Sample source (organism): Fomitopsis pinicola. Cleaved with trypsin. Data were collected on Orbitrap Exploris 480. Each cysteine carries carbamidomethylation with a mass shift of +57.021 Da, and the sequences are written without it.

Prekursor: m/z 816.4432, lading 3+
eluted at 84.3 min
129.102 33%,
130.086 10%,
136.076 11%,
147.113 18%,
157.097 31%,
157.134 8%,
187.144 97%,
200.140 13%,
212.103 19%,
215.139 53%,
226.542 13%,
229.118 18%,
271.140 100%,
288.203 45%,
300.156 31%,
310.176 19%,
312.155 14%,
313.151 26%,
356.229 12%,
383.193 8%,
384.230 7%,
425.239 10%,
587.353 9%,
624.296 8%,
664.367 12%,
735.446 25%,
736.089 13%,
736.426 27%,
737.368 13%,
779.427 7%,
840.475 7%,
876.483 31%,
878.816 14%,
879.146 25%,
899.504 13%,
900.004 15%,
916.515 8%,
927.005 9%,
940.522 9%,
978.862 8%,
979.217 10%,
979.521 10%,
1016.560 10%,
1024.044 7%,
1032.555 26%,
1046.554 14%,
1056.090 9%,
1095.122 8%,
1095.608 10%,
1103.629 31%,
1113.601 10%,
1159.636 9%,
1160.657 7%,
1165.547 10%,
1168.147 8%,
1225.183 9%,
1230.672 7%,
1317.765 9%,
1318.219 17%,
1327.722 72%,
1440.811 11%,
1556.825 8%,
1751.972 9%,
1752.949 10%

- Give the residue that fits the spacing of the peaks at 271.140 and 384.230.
  The two peaks differ by 113.090; this matches leucine or isoleucine (L/I), residue mass 113.084.

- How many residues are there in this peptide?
  23 amino acid residues.

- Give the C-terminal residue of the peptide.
  R, arginine.

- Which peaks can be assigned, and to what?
  288.203: y2 +LR; 587.353: y5 +IAD; 1046.554: y9; 1159.636: y10 +L; 1230.672: y11 +A; 1327.722: y12 +P; 664.367: y12^2; 1440.811: y13 +L; 1751.972: y16 +PVD; 876.483: y16^2; 927.005: y17^2 +T; 1032.555: y19^2 +PN; 157.097: b2 +GV; 271.140: b3 +N; 384.230: b4 +L; 1024.044: y19-17^2; 129.102: a2; 356.229: a4; 300.156: internal DIA; 312.155: internal PVD; 313.151: internal PNT; 425.239: internal PVDL; 624.296: internal PNTPVD

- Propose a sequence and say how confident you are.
  GVNLPNTPVDLPALSEKDIADLR
P(correct): 99%

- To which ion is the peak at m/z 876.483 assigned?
  Identity of m/z 876.483: y16^2 - the last 16 residues (PVDLPALSEKDIADLR), charge 2+.

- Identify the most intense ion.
  The peak at m/z 271.140 is b3: the first 3 residues (GVN), charge 1+.